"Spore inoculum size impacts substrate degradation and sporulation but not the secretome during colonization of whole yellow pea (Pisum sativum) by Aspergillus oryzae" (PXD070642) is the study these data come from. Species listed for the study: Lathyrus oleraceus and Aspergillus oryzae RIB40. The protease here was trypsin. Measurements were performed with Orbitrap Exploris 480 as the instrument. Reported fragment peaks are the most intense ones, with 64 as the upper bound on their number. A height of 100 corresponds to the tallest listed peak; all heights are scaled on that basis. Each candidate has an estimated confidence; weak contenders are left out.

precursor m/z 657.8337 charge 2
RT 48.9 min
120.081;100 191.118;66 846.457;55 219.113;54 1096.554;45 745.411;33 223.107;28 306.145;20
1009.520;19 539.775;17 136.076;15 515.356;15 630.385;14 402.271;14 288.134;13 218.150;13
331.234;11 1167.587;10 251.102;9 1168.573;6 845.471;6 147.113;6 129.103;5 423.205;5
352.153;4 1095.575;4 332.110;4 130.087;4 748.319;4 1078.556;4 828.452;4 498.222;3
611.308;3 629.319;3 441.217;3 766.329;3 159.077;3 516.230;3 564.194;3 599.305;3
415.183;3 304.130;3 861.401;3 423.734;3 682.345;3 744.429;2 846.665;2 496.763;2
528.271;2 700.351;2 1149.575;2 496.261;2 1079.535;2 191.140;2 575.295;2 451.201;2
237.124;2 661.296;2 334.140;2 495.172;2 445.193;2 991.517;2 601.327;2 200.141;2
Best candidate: FASYTN[+0.9840]DIALAK, 99%
Monoisotopic mass: 1313.6503 Da; Error: +1.9 ppm; Share of listed intensity explained: 89%; Cleavages seen: 11 of 11; Measured neutral mass: 1313.653 Da
Fragment matches: imm F 120.081, a_2 191.118, y_8 846.457, b_2 219.113, y_10 1096.554, y_7 745.411, internal SY-CO 223.107, b_3 306.145, y_9 1009.520, y_10-H2O^2 539.775, imm Y 136.076, y_5 515.356, y_6 630.385, y_4 402.271, b_3-H2O 288.134, y_2 218.150, y_3 331.234, y_11 1167.587, internal SY 251.102, y_1 147.113, y_1-H2O 129.103, internal SYT 352.153, internal TN[+0.9840]D 332.110, y_1-NH3 130.087, y_8-H2O 828.452, internal AS 159.077, internal N[+0.9840]DIA 415.183, y_8^2 423.734, y_9-H2O^2+i 496.763, y_11-H2O 1149.575, y_9-H2O^2 496.261, y_10-NH3 1079.535, y_11-H2O^2 575.295, b_4-H2O 451.201, internal SYT-H2O 334.140, internal YTN[+0.9840]D 495.172, internal TN[+0.9840]DI 445.193, y_9-H2O 991.517, y_2-H2O 200.141